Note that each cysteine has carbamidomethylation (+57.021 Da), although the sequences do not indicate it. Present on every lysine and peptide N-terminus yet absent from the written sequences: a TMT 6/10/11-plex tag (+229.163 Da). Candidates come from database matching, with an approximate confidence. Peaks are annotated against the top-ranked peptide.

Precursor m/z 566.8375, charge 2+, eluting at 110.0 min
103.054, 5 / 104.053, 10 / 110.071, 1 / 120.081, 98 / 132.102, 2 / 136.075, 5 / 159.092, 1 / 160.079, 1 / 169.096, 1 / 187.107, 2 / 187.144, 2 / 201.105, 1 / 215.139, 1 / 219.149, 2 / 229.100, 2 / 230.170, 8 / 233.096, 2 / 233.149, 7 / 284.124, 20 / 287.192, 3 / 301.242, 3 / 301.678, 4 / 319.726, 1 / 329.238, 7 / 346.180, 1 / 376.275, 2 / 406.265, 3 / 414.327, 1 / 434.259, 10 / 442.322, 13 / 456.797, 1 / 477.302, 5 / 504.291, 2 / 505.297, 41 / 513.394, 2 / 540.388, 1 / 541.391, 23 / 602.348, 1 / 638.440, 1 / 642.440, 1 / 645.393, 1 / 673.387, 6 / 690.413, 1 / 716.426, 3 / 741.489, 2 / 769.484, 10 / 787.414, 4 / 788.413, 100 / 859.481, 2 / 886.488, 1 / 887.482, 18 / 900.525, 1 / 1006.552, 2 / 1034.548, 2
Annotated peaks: [(132.10, "y1+ +L"), (233.15, "y2+ +T"), (329.24, "b1+ +V"), (442.32, "b2+ +I"), (541.39, "b3+ +V"), (638.44, "b4+ +P"), (769.48, "b5+ +M"), (900.53, "b6+ +M"), (215.14, "y2-H2O+"), (346.18, "y3-H2O+"), (301.24, "a1+"), (414.33, "a2+"), (513.39, "a3+"), (741.49, "a5+"), (104.05, "imm(M)"), (230.17, "tag ion")]
Peptide call: VIVPMMTL
Chance of being right: 99%
Alternatives: n/a
Chemical formula: C49[13C]4H94N9[15N]O12S2
Cleavages seen: 7 of 7
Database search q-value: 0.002
Observed mass: 1131.660 Da
Termini: one end was not made by the enzyme
Residues whose order the peaks leave open: none

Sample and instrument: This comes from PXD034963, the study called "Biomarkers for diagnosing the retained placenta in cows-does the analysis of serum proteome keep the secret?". The sample analysed here came from Bos taurus. The study asked whether the serum proteome of dairy cows reveals biomarkers of retained placenta. Serum collected 12-24 h after calving from 9 cows with retained placenta and 6 with physiologic puerperium was compared by TMT-labelled LC-MS/MS, with each run holding five samples plus a pooled internal standard. Conditions of this sample: material: serum; time: 12-24 h after calving; mixed groups: retained placenta and physiologic puerperium samples plus pooled internal standard. Digestion: trypsin. The instrument used was Q Exactive.